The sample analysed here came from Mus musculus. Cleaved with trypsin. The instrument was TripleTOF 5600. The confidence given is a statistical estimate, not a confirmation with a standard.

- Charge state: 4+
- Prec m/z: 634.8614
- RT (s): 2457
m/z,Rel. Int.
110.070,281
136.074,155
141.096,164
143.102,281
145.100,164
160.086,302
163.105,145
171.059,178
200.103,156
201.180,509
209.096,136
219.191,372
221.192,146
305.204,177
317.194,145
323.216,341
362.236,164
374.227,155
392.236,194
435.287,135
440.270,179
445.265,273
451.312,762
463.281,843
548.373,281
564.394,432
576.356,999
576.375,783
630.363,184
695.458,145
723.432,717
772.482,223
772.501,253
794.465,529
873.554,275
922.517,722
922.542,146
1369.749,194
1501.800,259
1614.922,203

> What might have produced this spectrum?
#1 (itraq8)-SALFAQINQGESITHALK(itraq8)	firm, 99%

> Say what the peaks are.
[(463.281, "b2"), (576.375, "b3"), (451.312, "y1"), (723.432, "b4"), (794.465, "b5"), (564.394, "y2"), (110.070, "imm H"), (548.373, "a3"), (873.554, "y5"), (445.265, "b2-H2O"), (1501.800, "y11"), (772.501, "y4"), (1614.922, "y12"), (1369.749, "y10-H2O"), (630.363, "y9^2+"), (200.103, "internal AQ"), (922.542, "b6"), (435.287, "a2")]

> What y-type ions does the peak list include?
y1, y2, y4, y5, y9, y11 and y12.